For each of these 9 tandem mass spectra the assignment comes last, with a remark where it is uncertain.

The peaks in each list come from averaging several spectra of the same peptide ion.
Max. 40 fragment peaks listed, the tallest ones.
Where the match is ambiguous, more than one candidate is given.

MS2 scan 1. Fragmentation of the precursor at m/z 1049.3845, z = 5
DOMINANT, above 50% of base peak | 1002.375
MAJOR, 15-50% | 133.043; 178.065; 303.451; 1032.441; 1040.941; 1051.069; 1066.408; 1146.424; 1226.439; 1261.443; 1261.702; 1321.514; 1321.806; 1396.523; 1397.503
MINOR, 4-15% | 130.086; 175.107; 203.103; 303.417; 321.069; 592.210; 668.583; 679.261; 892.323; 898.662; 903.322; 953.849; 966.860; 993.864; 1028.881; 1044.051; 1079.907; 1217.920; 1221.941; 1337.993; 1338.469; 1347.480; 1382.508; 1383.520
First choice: TTC[Carbamidomethyl]C[Carbamidomethyl]RPSC[Carbamidomethyl]C[Carbamidomethyl]VSSC[Carbamidomethyl]C[Carbamidomethyl]RPQC[Carbamidomethyl]C[Carbamidomethyl]QSVC[Carbamidomethyl]C[Carbamidomethyl]QPTC[Carbamidomethyl]C[Carbamidomethyl]RPSC[Carbamidomethyl]C[Carbamidomethyl]QTTC[Carbamidomethyl]C[Carbamidomethyl]R (prob. 90%)
Peaks accounted for:
133.043: imm(C(cam))
175.107: a2
203.103: b2
321.069: C[Carbamidomethyl]C[Carbamidomethyl] internal
592.210: b9^2+
668.583: y15^3+
679.261: b5
903.322: y13^2+
953.849: y14^2+
966.860: b15^2+
993.864: y15-NH3^2+
1002.375: y15^2+
1066.408: y16^2+
1146.424: y17^2+
1217.920: y18-NH3^2+
1226.439: y18^2+
1337.993: b21-H2O^2+
1338.469: b21-NH3^2+
1383.520: y21^2+
1396.523: b22^2+

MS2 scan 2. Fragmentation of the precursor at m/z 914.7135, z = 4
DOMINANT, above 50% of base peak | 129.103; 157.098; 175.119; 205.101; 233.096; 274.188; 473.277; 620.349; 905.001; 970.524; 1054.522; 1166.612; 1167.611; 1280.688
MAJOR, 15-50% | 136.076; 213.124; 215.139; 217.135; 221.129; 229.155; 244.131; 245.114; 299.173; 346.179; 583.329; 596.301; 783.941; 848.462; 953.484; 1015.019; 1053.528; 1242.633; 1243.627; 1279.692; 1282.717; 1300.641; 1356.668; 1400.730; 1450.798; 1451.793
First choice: TMLFNIHSLDWDDKMLEVLDIPREMLPEVR (prob. 90%)
Peaks accounted for:
175.119: y1
205.101: a2
233.096: b2
244.131: DK internal
274.188: y2
346.179: b3
620.349: y10^2+
783.941: y13^2+
848.462: y14^2+
905.001: y15^2+
970.524: y16^2+
1242.633: y20^2+

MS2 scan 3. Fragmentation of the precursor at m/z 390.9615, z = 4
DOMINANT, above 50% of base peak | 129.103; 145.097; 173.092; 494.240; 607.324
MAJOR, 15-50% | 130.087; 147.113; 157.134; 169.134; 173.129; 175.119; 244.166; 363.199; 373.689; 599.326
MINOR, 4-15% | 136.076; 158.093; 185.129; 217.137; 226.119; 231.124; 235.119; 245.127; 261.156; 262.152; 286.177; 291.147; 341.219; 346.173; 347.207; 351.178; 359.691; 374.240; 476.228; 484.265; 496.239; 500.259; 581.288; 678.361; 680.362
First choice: TKHGANHLAEQLNK (prob. 90%)
Peaks accounted for:
129.103: y1-H2O
130.087: y1-NH3
147.113: y1
261.156: y2
373.689: b7^2+
374.240: y3

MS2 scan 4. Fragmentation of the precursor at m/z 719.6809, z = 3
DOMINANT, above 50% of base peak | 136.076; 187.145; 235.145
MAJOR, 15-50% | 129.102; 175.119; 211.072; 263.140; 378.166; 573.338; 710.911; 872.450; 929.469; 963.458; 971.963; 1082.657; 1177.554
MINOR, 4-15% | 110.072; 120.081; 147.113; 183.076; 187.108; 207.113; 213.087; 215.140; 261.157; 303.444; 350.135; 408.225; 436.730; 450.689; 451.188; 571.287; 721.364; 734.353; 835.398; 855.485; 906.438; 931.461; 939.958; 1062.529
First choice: TLPDAFM[Oxidation]HAN[Deamidated]IGPSDSPITR (prob. 90%)
Peaks accounted for:
110.072: imm(H)
120.081: imm(F)
175.119: y1
187.145: a2
215.140: b2
235.145: y4-NH3^2+
436.730: y8^2+
573.338: y5
872.450: y8
929.469: y9
939.958: y18-CH4SO^2+
971.963: y18^2+

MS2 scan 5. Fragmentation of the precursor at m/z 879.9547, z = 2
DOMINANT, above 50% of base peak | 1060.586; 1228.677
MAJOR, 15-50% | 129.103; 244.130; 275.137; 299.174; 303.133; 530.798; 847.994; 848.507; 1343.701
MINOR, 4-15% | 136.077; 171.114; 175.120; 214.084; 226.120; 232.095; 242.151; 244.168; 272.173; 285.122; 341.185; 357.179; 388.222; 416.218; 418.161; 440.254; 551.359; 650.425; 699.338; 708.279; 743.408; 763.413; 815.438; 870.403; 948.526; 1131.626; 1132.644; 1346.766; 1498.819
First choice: SSGAIDPAPSITLNYPR (prob. 99%)
Peaks accounted for:
136.077: imm(Y)
175.120: y1
214.084: b3-H2O
232.095: b3
242.151: GAI internal
272.173: y2
275.137: a4
285.122: b4-H2O
303.133: b4
357.179: GAID internal
388.222: a5
416.218: b5
530.798: y9^2+
699.338: b8
763.413: y6
1060.586: y9
1131.626: y10
1132.644: y10 13C
1228.677: y11
1343.701: y12

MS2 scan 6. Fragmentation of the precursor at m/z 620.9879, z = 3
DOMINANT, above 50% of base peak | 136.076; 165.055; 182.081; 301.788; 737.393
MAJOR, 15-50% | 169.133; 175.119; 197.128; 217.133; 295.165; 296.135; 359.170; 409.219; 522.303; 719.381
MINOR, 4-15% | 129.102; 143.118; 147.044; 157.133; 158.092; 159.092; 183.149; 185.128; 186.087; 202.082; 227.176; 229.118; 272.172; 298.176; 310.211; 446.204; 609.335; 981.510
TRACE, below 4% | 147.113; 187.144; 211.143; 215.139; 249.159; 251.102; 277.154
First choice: TGHLLSQPFNSSTPVLY (prob. 99%)
Peaks accounted for:
136.076: imm(Y)
169.133: PV-CO internal
182.081: y1
197.128: PV internal
202.082: NS internal
227.176: LL internal
277.154: y2-H2O
295.165: y2
296.135: b3
298.176: TPV internal
310.211: PVL internal
359.170: PFN internal
409.219: b4
446.204: PFNS internal
522.303: b5
609.335: b6
719.381: b7-H2O
737.393: b7
981.510: b9

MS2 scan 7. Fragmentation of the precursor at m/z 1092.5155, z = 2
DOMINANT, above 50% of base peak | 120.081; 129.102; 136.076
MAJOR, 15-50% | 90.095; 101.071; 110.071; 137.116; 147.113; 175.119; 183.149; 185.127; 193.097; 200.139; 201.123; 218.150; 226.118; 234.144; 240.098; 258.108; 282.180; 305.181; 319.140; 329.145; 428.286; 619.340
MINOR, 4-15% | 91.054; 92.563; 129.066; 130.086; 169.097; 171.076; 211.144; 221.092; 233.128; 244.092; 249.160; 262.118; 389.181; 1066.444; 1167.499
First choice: TSSAVGFNIQLNDCDTNVASK (prob. 90%)
Peaks accounted for:
101.071: imm(Q)
120.081: imm(F)
129.102: y1-H2O
130.086: y1-NH3
147.113: y1
171.076: b2-H2O
234.144: y2
258.108: b3-H2O
305.181: y3
319.140: GFN internal
329.145: b4-H2O
619.340: y6
1066.444: y10

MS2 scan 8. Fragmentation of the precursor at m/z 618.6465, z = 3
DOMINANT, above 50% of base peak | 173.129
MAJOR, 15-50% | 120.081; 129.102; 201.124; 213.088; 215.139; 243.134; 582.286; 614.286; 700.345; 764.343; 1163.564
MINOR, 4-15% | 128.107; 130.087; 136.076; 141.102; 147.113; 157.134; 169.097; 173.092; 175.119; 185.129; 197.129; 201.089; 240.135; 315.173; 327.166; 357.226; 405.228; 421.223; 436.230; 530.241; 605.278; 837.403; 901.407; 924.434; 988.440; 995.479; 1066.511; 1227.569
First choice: TVLEALPAASHPM[Oxidation]DVMR (prob. 55%) / TVLEALPAASHPMDVM[Oxidation]R (prob. 40%)
Peaks accounted for for the first candidate:
141.102: PA-CO internal
157.134: AL-CO internal
169.097: PA internal
173.092: EA-CO internal
173.129: a2
175.119: y1
185.129: AL internal
201.089: EA internal
201.124: b2
215.139: LE-CO internal
240.135: PAA internal
243.134: LE internal
327.166: PAAS internal
405.228: y3
530.241: y9^2+
582.286: y11-CH4SO^2+
605.278: y11-H2O^2+
614.286: y11^2+
700.345: y6-CH4SO
764.343: y6
837.403: y7-CH4SO
901.407: y7
924.434: y8-CH4SO
988.440: y8
995.479: y9-CH4SO
1066.511: y10-CH4SO
1163.564: y11-CH4SO
1227.569: y11

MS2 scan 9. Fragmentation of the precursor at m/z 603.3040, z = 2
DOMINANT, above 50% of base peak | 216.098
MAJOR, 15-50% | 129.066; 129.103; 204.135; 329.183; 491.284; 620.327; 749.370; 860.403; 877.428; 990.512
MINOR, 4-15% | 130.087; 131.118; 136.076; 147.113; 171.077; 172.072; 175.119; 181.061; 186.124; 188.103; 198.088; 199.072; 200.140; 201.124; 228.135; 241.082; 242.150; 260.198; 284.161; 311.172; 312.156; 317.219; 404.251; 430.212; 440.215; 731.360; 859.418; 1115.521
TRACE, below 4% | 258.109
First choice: TNLQEESSLGK (prob. 99%)
Peaks accounted for:
129.103: y1-H2O
130.087: y1-NH3
147.113: y1
186.124: y2-H2O
188.103: a2
198.088: b2-H2O
199.072: b2-NH3
200.140: NL-CO internal
201.124: SL internal
204.135: y2
216.098: b2
228.135: NL internal
242.150: LQ internal
258.109: QE internal
311.172: b3-H2O
312.156: b3-NH3
317.219: y3
329.183: b3
404.251: y4
430.212: y8-H2O^2+
440.215: b4-NH3
491.284: y5
620.327: y6
731.360: y7-H2O
749.370: y7
859.418: y8-H2O
860.403: y8-NH3
877.428: y8
990.512: y9

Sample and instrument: Derived from Escherichia coli. The data were collected using HCD fragmentation.